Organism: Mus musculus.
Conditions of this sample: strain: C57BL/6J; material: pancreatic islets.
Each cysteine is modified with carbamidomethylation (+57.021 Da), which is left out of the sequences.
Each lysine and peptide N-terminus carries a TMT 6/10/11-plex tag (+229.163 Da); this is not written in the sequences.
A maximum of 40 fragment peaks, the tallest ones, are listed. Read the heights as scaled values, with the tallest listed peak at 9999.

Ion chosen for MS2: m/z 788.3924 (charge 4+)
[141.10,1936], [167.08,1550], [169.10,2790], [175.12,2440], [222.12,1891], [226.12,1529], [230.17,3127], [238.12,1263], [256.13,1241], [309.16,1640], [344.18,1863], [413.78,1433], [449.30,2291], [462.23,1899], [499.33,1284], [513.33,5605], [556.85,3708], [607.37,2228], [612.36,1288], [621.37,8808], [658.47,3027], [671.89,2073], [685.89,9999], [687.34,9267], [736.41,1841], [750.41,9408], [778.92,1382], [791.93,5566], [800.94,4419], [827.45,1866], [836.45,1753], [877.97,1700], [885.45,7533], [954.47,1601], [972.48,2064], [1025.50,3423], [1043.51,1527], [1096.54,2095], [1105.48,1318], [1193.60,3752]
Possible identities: {"AKPAAQSEEETATSPAAS[Phospho]PTPQSAER": "90%"}
Modified residues: phosphorylation on S18
Calculated monoisotopic mass: 3149.5284 Da
Bonds covered: 14 of 25
Protein's organism: Mus musculus
Observed mass: 3149.540 Da
Stretches of unproven order: A1-K2, P3-A4, T13-S18, P19-T20, P21-Q22, S23-E25
Peak annotations: 175.12 = y1; 462.23 = y4; 687.34 = y6; 344.18 = y6++; 885.45 = y8; 658.47 = b2; 413.78 = b4++; 449.30 = b5++; 513.33 = b6++; 556.85 = b7++; 621.37 = b8++; 685.89 = b9++; 750.41 = b10++; 800.94 = b11++; 836.45 = b12++; 954.47 = y9-H3PO4; 1025.50 = y10-H3PO4; 1096.54 = y11-H3PO4; 1193.60 = y12-H3PO4; 612.36 = b8-H2O++; 791.93 = b11-H2O++; 827.45 = b12-H2O++; 877.97 = b13-H2O++; 141.10 = int PA-CO; 169.10 = int PA; 226.12 = int PQ; 238.12 = int SPA-H2O; 256.13 = int SPA; 230.17 = whole tag